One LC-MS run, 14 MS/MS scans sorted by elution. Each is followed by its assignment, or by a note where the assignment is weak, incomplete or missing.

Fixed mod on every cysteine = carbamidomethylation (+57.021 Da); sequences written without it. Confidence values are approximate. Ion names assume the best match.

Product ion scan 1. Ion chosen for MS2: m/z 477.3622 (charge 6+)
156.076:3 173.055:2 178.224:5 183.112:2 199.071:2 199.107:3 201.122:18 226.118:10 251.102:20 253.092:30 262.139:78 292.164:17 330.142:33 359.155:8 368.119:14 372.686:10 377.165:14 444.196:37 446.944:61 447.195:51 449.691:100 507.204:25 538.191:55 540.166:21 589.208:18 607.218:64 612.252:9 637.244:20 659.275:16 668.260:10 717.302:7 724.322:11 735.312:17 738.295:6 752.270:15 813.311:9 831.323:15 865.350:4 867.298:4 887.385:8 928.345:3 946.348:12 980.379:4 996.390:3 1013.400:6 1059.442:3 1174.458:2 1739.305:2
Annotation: -
Candidate: unidentified

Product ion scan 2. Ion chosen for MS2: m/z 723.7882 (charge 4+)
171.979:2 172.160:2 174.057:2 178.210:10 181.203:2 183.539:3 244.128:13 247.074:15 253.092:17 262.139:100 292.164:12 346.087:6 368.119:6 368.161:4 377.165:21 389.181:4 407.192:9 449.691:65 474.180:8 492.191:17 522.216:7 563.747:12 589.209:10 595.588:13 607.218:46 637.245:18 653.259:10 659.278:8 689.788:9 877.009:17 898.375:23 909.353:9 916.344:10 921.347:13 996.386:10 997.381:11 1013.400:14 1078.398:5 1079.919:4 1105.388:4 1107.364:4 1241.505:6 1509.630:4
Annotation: -
Candidate: unknown

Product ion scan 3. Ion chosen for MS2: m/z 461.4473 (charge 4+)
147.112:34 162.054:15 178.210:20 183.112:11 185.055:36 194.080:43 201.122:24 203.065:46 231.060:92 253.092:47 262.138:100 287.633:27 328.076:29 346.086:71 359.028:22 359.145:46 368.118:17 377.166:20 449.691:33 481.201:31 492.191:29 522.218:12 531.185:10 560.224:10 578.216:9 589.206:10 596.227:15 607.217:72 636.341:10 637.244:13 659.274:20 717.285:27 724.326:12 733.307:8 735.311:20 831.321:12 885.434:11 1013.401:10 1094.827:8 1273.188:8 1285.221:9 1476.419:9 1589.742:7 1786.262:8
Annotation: -
Candidate: not identified

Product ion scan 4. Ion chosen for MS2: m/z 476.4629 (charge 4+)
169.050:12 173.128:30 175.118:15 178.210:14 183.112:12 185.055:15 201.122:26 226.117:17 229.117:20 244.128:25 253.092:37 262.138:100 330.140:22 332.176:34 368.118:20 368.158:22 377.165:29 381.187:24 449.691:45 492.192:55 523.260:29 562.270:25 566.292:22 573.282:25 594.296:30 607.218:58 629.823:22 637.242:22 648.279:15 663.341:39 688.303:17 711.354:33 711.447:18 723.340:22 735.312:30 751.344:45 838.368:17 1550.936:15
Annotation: -
Candidate: unidentified

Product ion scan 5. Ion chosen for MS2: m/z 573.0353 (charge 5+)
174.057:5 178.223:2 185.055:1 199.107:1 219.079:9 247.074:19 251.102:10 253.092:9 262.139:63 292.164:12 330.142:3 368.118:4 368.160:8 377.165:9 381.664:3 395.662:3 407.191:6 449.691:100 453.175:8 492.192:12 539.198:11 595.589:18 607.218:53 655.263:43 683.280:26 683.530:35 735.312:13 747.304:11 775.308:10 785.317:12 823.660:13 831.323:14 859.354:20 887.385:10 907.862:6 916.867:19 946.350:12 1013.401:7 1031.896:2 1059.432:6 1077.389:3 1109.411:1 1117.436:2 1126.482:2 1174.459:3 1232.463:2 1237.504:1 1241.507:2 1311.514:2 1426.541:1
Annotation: -
Candidate: no reliable match

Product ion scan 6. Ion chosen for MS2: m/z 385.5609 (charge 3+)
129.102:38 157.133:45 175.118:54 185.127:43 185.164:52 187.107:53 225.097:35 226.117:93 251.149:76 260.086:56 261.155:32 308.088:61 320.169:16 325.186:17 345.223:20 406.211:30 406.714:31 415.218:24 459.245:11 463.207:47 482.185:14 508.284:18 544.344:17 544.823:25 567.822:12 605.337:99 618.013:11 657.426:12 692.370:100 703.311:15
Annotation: y1 = 175.118, y3 = 345.223, y4 = 508.284, y5 = 605.337, y6 = 692.370, y7²⁺ = 415.218, y7-H2O²⁺ = 406.211, a2 = 185.164, y7-H2O²⁺ 13C = 406.714
Candidate: VILHSPYGLR [0.99]
Calculated mass: 1153.6608 Da; Share of listed intensity explained: 37%; Order not fixed by the main ion series: V1-L3, G8-L9

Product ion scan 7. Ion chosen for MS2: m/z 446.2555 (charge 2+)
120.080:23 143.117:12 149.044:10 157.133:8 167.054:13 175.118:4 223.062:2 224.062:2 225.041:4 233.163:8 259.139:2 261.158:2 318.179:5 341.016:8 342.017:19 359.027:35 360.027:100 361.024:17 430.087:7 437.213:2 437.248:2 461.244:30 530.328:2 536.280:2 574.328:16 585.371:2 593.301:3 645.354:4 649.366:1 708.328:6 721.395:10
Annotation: y1 = 175.118, y4 = 461.244, y5 = 574.328, y6 = 721.395, b3 = 318.179, y2-NH3 = 259.139, a2 = 143.117, precursor-H2O²⁺ = 437.248, imm(F) = 120.080
Candidate: GLFLGQTR [0.85]
Calculated mass: 890.4974 Da; Share of listed intensity explained: 29%; Order not fixed by the main ion series: G1-L2, G5-T7

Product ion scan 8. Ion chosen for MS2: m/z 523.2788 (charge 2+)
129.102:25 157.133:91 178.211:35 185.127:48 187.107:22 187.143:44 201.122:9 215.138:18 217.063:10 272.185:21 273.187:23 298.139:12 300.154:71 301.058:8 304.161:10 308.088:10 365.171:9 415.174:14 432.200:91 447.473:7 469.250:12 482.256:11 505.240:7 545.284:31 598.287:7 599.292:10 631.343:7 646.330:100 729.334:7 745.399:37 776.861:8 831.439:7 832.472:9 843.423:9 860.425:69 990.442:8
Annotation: -
Candidate: unassigned

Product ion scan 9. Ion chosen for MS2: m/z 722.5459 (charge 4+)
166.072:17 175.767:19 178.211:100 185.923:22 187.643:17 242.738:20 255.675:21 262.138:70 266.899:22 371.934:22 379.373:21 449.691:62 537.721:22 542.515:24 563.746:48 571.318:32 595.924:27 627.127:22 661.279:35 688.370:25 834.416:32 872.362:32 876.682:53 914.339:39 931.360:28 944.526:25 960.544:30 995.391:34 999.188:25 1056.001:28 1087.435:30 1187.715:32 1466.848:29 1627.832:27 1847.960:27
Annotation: -
Candidate: no confident match

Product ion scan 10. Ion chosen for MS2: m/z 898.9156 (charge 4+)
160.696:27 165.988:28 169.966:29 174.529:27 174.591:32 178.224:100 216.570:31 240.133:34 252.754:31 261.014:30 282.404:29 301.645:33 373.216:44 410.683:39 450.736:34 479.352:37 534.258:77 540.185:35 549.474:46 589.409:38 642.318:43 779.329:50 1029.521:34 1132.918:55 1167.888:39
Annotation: -
Candidate: not identified

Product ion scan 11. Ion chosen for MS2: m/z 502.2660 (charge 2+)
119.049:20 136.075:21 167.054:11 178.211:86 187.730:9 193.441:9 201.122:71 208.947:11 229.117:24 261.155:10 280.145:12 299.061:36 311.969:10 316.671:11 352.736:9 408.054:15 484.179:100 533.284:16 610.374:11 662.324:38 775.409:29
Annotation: y4 = 533.284, y5 = 662.324, y6 = 775.409, b2 = 229.117, a2 = 201.122
Candidate: DLIENMLR [0.80]

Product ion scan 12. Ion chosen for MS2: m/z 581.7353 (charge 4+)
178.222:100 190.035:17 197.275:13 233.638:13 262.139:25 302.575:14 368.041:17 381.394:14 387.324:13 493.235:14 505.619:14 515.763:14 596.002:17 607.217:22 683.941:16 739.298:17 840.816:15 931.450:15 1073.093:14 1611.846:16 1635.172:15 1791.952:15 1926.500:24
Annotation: -
Candidate: unassigned

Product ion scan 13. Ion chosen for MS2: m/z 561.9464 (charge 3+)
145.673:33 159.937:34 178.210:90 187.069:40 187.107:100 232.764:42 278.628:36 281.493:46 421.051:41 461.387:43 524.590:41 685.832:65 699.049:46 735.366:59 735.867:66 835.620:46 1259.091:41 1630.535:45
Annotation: -
Candidate: no confident match

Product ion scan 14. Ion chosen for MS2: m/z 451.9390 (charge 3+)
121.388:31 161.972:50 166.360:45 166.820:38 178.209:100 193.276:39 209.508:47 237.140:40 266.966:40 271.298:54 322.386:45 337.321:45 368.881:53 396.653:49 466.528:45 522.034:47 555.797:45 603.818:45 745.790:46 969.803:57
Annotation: -
Candidate: no reliable match

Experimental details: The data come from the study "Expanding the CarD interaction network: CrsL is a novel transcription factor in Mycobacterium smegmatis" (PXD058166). Organism of origin: Mycolicibacterium smegmatis. Sample details: material: cells; genotype: CarD-FLAG; treatment: anhydrotetracycline induction; dose: 1 ng/mL anhydrotetracycline; time: stationary phase (24 h); medium: Middlebrook 7H9 with 0.2% glycerol and 0.05% Tween 80; extract: anti-FLAG immunoprecipitation eluate. Proteolytic enzyme: trypsin. Instrument: Orbitrap Fusion Lumos (fragmentation by HCD).